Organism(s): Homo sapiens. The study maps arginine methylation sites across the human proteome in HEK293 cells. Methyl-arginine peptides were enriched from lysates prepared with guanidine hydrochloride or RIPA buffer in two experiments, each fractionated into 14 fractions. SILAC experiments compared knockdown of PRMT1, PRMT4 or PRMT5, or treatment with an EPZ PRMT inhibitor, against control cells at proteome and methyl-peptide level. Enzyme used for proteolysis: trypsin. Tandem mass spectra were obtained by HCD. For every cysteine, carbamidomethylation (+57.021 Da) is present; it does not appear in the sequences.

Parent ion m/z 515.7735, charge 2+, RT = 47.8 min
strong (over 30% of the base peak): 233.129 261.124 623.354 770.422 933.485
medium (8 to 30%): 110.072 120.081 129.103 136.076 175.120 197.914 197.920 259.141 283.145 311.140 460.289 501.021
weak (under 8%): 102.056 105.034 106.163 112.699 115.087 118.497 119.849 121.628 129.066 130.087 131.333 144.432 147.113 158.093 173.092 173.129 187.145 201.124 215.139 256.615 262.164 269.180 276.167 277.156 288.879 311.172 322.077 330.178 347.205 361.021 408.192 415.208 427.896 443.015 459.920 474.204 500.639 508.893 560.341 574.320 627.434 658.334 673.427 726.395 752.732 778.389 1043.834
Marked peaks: y(1)+ +R at 175.12 | y(2)+ +T at 276.17 | y(3)+ +A at 347.21 | y(4)+ +I at 460.29 | y(5)+ +Y at 623.35 | y(6)+ +F at 770.42 | y(7)+ +Y at 933.49 | b(2)+ +PY at 261.12 | b(3)+ +F at 408.19 | y(1)-NH3+ at 158.09 | y(2)-NH3+ at 259.14 | y(3)-NH3+ at 330.18 | a(2)+ at 233.13 | int AT at 173.09 | int YI at 277.16 | int YF-CO at 283.15 | int YF at 311.14 | int YFY at 474.20 | imm. F at 120.08 | imm. Y at 136.08
Candidate peptides:
* PYFYIATR | 99%
Calculated mass: 1029.5284 Da
Mass error: +4.0 ppm
Matched intensity: 75%
Cleavages seen: 7 of 7
Protein: DNA polymerase epsilon catalytic subunit A (POLE, Q07864)
Organism: Homo sapiens
Observed mass: 1029.532 Da